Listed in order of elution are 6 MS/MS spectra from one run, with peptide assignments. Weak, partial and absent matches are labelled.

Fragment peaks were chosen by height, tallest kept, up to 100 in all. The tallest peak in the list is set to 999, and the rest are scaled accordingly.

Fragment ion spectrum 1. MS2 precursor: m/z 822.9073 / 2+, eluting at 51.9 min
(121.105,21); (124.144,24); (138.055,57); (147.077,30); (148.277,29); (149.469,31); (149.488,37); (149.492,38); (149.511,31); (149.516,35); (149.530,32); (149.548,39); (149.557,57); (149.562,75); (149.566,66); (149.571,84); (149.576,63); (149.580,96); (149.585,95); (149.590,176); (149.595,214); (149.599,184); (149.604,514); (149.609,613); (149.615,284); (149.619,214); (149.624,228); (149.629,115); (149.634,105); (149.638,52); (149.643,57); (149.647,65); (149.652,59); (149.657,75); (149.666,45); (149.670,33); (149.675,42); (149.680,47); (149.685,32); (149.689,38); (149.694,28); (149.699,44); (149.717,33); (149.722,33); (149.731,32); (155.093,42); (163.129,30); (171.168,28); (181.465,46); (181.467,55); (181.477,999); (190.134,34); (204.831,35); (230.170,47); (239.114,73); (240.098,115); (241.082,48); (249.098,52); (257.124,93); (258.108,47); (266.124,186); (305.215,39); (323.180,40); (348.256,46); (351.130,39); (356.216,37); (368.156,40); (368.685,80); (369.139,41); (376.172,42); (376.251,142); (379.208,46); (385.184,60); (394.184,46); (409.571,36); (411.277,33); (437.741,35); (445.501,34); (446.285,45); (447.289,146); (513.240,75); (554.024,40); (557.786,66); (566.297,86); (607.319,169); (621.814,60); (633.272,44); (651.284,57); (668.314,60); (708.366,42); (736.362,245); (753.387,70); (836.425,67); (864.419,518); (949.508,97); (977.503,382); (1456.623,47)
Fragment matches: y1 +Q = 147.08, y5 = 668.31, b1 +(+304.21)-A = 376.25, b2 +A = 447.29, b3 +C(+57.02) = 607.32, b4 +E = 736.36, b5 +Q = 864.42, b6 +L = 977.50, b7++ +H = 557.79, b8++ +Q = 621.81, y2-H2O = 257.12, y2-NH3 = 258.11, y3-H2O = 385.18, y4-H2O = 513.24, y5-NH3 = 651.28, a1 = 348.26, a4 = 708.37, a5 = 836.43, a6 = 949.51, internal QLH = 379.21, internal HQQ = 394.18, cleaved tag = 305.22
Proposed peptides:
1. (+304.21)-AAC(+57.02)EQLHQQQQ: near certain
Modified residues: a TMTpro tag on the N-terminus and carbamidomethylation on C3
Molecular formula: C61[13C]7H110N20[15N]2O23S
Cleavages seen: 9 of 10
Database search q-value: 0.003
Order taken from the database: none

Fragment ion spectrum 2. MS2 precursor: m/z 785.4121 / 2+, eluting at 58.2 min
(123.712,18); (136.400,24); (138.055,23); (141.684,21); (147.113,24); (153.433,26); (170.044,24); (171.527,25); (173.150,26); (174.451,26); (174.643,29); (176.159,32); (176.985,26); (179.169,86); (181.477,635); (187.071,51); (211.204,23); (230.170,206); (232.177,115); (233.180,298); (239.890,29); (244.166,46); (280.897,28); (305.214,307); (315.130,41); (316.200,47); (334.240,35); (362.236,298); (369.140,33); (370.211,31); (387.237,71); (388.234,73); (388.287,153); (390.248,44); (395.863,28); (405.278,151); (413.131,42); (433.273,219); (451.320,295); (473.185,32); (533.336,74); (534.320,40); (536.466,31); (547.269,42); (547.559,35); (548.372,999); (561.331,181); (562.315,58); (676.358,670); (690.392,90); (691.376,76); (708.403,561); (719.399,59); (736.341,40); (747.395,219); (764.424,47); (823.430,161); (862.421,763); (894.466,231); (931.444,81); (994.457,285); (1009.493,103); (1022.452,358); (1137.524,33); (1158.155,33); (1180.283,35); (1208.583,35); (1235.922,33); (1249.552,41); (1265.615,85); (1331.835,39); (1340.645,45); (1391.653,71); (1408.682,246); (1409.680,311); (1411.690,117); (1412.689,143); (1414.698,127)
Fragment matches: y1 +K(+304.21) = 451.32, y2 +P = 548.37, y3 +C(+57.02) = 708.40, y4 +D = 823.43, y5 +A = 894.47, y6 +N(+0.98) = 1009.49, y8 +AQ = 1208.58, b1 +(+304.21)-G = 362.24, b2 +A = 433.27, b3 +Q = 561.33, b4 +N(+0.98) = 676.36, b5 +A = 747.40, b6 +D = 862.42, b7 +C(+57.02) = 1022.45, y3-H2O = 690.39, y3-NH3 = 691.38, a1 = 334.24, a2 = 405.28, a3 = 533.34, a5 = 719.40, a7 = 994.46, internal N(+0.98)A = 187.07, internal AQN(+0.98) = 315.13, cleaved tag = 305.21
Proposed peptides:
1. (+304.21)-GAQN(+0.98)ADC(+57.02)PK(+304.21): near certain
Modified residues: a TMTpro tag on the N-terminus, deamidation on N4, carbamidomethylation on C7 and a TMTpro tag on K9
Molecular formula: C53[13C]14H110N14[15N]4O22S
Cleavages seen: 8 of 8
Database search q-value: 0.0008
From protein: Isoaspartyl peptidase/L-asparaginase (Asrgl1, Q8C0M9)
Order taken from the database: none

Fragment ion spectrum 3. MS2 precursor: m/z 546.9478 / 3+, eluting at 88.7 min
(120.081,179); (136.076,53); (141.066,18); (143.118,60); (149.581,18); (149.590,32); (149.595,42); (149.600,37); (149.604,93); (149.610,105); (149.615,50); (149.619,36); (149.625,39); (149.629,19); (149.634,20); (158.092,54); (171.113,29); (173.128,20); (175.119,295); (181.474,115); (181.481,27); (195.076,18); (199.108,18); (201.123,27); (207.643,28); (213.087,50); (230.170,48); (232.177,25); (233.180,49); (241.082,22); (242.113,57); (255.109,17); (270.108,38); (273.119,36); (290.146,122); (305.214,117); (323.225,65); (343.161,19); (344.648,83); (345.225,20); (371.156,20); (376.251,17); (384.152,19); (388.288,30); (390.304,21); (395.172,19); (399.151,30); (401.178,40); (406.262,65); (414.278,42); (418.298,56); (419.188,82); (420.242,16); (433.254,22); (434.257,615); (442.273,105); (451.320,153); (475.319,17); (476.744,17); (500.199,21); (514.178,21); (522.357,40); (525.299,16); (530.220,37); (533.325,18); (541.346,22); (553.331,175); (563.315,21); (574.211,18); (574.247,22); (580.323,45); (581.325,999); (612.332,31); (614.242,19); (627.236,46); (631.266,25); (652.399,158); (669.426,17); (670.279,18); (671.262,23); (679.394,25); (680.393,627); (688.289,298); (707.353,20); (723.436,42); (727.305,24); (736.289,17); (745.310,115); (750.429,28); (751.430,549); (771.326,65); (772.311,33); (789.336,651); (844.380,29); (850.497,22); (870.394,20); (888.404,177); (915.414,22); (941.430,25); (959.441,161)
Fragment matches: y1 +R = 175.12, y2 +D = 290.15, y3 +E = 419.19, y5 +T(-18.01)E = 631.27, y6 +G = 688.29, y6++ = 344.65, y7 +T = 789.34, y7++ = 395.17, y8 +V = 888.40, y9 +A = 959.44, b1 +(+304.21)-E = 434.26, b2 +F = 581.33, b3 +V = 680.39, b4 +A = 751.43, b5 +V = 850.50, y1-NH3 = 158.09, y2-NH3 = 273.12, y3-H2O = 401.18, y4-H2O = 530.22, y5-NH3 = 614.24, y6-H2O = 670.28, y6-NH3 = 671.26, y7-H2O = 771.33, y7-NH3 = 772.31, y8-H2O = 870.39, y9-H2O = 941.43, b2-H2O = 563.32, a1 = 406.26, a2 = 553.33, a3 = 652.40, a4 = 723.44, internal GT(-18.01) = 141.07, internal VA-CO = 143.12, internal VA = 171.11, internal VT-CO = 173.13, internal T(-18.01)E-H2O = 195.08, internal VT = 201.12, internal T(-18.01)E = 213.09, internal TGT(-18.01) = 242.11, internal GT(-18.01)E = 270.11, internal TGT(-18.01)E = 371.16, internal GT(-18.01)EE = 399.15, immonium F = 120.08, cleaved tag = 305.21
Proposed peptides:
1. (+304.21)-EFVAVTGT(-18.01)EEDR: toss-up
2. (+304.21)-EFVAVTGTE(-18.01)EDR: long shot
3. (+304.21)-EFVAVTGTEE(-18.01)DR: long shot
The fragments leave the site open.
From protein: NSFL1 cofactor p47 (Nsfl1c, Q9CZ44)

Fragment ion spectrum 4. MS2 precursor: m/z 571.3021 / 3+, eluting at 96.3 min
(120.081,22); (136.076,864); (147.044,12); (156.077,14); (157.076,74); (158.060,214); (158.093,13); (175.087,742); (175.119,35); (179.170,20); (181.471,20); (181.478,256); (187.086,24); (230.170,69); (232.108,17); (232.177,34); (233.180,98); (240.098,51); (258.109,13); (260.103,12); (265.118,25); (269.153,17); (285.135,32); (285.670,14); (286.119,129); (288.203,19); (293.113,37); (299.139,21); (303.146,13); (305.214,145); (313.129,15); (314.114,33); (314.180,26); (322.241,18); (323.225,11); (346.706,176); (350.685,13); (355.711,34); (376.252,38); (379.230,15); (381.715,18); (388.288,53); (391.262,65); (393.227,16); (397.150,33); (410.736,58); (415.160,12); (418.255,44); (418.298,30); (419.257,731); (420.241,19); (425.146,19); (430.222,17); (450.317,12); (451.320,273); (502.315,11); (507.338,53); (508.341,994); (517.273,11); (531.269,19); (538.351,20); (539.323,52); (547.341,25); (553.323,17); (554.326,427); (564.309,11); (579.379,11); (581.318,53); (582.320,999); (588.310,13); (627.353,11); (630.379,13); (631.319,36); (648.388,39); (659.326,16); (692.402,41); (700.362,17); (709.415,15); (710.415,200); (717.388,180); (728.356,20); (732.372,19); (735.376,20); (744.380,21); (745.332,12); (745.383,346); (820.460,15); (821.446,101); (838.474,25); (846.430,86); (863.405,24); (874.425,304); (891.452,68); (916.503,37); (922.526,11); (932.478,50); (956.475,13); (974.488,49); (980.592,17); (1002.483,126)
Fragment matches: y1 +K(+304.21) = 451.32, y2 +G = 508.34, y3 +W(+15.99) = 710.42, y3++ = 355.71, y4 +Q = 838.47, b1 +(+304.21)-N = 419.26, b2 +Y = 582.32, b3 +Y = 745.38, b4 +E = 874.43, b5 +Q = 1002.48, y3-H2O = 692.40, y4-H2O = 820.46, y4-NH3 = 821.45, b2-H2O = 564.31, b3-NH3 = 728.36, a1 = 391.26, a2 = 554.33, a3 = 717.39, a4 = 846.43, a5 = 974.49, internal W(+15.99)G-CO = 232.11, internal EQ-H2O = 240.10, internal EQ = 258.11, internal W(+15.99)G = 260.10, internal YE-CO = 265.12, internal YE = 293.11, immonium Y = 136.08, cleaved tag = 305.21
Proposed peptides:
1. (+304.21)-NYYEQW(+15.99)GK(+304.21): very likely
Modified residues: a TMTpro tag on the N-terminus, oxidation on W6 and a TMTpro tag on K8
Molecular formula: C67[13C]14H116N14[15N]4O22
Cleavages seen: 7 of 7
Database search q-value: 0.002
Order taken from the database: none

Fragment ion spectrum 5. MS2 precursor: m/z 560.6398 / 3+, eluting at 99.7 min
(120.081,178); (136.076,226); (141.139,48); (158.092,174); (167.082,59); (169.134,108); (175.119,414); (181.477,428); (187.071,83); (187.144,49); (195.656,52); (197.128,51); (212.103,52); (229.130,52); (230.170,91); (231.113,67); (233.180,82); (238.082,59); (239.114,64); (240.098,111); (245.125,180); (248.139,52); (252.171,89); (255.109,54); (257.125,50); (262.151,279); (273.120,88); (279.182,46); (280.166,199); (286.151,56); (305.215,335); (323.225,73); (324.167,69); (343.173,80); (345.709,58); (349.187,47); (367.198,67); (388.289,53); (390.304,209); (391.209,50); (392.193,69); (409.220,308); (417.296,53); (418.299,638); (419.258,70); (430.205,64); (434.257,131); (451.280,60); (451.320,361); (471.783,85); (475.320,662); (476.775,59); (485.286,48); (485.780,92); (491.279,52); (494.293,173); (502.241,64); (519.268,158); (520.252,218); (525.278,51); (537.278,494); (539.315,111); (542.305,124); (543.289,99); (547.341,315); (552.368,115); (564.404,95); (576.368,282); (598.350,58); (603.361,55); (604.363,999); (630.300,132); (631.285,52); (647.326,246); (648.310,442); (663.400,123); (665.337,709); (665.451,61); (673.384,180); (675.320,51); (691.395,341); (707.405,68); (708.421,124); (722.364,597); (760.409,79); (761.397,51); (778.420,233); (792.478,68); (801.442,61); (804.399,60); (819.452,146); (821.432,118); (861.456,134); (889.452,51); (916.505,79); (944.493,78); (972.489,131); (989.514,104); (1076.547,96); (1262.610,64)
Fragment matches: none
Proposed peptides: no peptide assigned

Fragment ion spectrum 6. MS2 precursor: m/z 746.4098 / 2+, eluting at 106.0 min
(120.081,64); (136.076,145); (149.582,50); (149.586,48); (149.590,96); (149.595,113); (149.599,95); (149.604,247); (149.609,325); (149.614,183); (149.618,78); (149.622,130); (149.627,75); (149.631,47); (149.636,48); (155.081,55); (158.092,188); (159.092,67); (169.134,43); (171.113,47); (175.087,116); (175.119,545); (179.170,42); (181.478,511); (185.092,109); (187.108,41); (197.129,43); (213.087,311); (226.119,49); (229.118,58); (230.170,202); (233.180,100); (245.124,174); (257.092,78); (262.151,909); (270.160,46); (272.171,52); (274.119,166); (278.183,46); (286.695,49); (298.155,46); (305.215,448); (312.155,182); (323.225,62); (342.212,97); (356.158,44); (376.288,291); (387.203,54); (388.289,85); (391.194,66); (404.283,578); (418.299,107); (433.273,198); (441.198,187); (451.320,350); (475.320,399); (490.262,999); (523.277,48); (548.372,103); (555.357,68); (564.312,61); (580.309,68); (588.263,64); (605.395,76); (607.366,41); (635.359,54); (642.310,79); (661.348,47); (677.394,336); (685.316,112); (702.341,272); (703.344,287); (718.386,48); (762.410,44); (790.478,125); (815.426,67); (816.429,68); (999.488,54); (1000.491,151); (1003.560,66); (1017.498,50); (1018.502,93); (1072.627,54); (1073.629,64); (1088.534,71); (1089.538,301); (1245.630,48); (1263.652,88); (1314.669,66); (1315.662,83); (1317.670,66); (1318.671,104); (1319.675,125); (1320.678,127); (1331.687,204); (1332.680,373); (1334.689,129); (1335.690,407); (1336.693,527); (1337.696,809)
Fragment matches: y1 +R = 175.12, y2 +S = 262.15, y3 +E = 391.19, y4 +V = 490.26, y6 +PD = 702.34, y7 +I = 815.43, y8 +W(+15.99) = 1017.50, y9 +A = 1088.53, b1 +(+304.21)-V = 404.28, b2 +A = 475.32, b3 +W(+15.99) = 677.39, b4 +I = 790.48, y1-NH3 = 158.09, y2-NH3 = 245.12, y5-NH3 = 588.26, y6-NH3 = 685.32, y8-H2O = 999.49, a1 = 376.29, internal PDV = 312.16, internal AW(+15.99)I = 387.20, internal PDVE = 441.20, immonium W = 159.09, cleaved tag = 305.22, y7 M+1 = 816.43
Proposed peptides:
1. (+304.21)-VAW(+15.99)IPDVESR: very likely
Modified residues: a TMTpro tag on the N-terminus and oxidation on W3
Molecular formula: C61[13C]7H107N15[15N]2O20
Cleavages seen: 8 of 9
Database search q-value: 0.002
From protein: Secretogranin-2 (Scg2, Q03517)
Order taken from the database: P5-D6

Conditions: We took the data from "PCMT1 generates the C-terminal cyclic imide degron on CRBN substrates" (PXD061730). Species listed for the study: Homo sapiens and Mus musculus. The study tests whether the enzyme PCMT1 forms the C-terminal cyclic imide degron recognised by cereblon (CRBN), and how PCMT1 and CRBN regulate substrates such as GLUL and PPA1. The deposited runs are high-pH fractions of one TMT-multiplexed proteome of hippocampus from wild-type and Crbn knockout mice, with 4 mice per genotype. Sample details: run type: fraction series; material: hippocampus; tmt channels: wild type and Crbn knockout mice (4 each); fraction: 10. The proteins underwent trypsin digestion. Fragmentation by HCD; spectra measured on Orbitrap Eclipse.